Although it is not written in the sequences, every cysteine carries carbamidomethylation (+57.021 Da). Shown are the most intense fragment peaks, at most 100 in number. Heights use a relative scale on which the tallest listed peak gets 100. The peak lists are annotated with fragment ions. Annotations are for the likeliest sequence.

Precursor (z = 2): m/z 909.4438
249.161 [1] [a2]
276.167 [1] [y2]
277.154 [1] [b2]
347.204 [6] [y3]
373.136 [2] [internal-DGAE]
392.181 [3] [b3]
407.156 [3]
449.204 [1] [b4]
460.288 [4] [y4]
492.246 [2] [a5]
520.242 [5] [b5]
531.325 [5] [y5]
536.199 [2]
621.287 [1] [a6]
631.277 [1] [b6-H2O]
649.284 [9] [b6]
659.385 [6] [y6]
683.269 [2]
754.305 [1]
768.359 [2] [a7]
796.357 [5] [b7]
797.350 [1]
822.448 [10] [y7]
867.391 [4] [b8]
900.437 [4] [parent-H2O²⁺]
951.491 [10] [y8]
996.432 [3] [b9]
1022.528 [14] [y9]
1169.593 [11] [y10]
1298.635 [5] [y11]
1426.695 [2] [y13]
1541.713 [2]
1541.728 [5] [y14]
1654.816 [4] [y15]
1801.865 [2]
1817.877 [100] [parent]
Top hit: YLDGAEFAEYQALATR (prob. 0.99)
Precursor mass error: +5.4 ppm
Bonds covered: 14 of 15
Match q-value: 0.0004
Precursor neutral mass: 1816.873 Da
Stretches of unproven order: T15-R16

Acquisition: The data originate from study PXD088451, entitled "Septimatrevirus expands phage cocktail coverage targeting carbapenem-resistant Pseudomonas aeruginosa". enzyme=trypsin. The measurements were made on timsTOF HT.